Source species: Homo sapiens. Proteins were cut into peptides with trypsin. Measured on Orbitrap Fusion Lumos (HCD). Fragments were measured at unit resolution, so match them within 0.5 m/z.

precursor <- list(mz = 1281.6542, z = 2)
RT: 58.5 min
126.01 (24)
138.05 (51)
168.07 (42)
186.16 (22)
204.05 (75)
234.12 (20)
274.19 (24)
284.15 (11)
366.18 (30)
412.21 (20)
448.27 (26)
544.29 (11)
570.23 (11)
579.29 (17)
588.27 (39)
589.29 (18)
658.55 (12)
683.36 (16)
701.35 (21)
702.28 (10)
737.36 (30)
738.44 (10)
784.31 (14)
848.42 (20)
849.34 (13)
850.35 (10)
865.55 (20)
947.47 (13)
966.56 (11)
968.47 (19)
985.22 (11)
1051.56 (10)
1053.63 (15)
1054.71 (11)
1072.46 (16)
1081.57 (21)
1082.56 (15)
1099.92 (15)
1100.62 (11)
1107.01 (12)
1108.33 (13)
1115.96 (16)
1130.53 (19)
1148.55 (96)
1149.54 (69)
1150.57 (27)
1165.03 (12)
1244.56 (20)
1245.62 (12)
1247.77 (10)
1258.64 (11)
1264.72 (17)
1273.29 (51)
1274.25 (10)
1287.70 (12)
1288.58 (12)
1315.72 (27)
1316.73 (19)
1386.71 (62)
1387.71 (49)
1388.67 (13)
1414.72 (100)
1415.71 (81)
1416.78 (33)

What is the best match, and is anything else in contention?
RKAFCSFQIYAVPWQGTMTLSK
Posterior probability: 99%

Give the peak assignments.
234.12 y(2), 448.27 y(4), 579.29 y(5), 588.27 b(5)-H2O, 658.55 b(11)^2+, 737.36 y(7), 738.44 y(7) M+1, 848.42 y(8)-NH3, 849.34 y(8)-NH3 M+1, 865.55 y(8), 968.47 b(8), 1051.56 y(9), 1053.63 a(9), 1081.57 b(9), 1082.56 b(9) M+1, 1130.53 y(10)-H2O or y(20)-H2O^2+, 1148.55 y(10), 1149.54 y(10) M+1, 1165.03 b(20)^2+, 1244.56 b(10), 1245.62 b(10) M+1, 1247.77 y(11), 1287.70 a(11), 1315.72 b(11), 1316.73 b(11) M+1, 1414.72 b(12), 1415.71 b(12) M+1

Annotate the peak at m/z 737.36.
m/z 737.36 is labelled y(7), which refers to the last 7 residues (GTMTLSK), charge 1+.

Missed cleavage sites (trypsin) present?
The count is 2, after R1 and K2.